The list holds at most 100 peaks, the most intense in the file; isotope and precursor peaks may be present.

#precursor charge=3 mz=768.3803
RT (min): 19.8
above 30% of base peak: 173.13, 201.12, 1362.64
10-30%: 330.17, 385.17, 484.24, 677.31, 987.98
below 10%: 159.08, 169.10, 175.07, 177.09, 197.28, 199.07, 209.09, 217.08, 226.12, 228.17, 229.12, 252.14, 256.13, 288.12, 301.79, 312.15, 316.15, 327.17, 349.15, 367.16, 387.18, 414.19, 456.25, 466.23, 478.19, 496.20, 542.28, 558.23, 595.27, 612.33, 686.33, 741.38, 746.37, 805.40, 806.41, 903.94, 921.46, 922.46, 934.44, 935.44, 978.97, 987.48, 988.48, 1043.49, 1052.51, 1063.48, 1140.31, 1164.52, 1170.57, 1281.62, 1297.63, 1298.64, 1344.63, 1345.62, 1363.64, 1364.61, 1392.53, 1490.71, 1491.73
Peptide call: TVEPASEVKPTTEEKPQTSSSA
Chance of being right: 0.90
PTMs: none
Elemental formula: C96H159N25O40
Precursor mass error: +0.6 ppm
Matched intensity: 76%
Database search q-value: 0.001
Organism: Sordaria macrospora
Neutral mass: 2302.119 Da
Peptide ends: one end was not made by the enzyme
Peak identities:
177.09	y_2
677.31	y_7
805.40	y_8
934.44	y_9
1063.48	y_10
1164.52	y_11
1362.64	y_13
987.48	y_19++
201.12	b_2
330.17	b_3
159.08	y_2-H2O
1344.63	y_13-H2O
978.97	y_19-NH3++
1043.49	y_20-NH3++
173.13	a_2
169.10	int PA
175.07	int SS
199.07	int SE-H2O
217.08	int SE
226.12	int PQ
228.17	int VK
229.12	int VE
256.13	int PAS
288.12	int ASE
316.15	int SEV
327.17	int PQT
385.17	int EPAS
387.18	int EEK
484.24	int EEKP
612.33	int PASEVK
686.33	int PTTEEK
806.41	y_8 13C
935.44	y_9 13C
1363.64	y_13 13C

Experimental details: The sample analysed here came from Sordaria macrospora. Sample details: strain: R19027 (wild type); genotype: wild type; genome: PRJNA391581; material: mycelium; time: 7 days; medium: BMM liquid medium; method: trypsin digestion, pH 8. The proteins underwent trypsin digestion.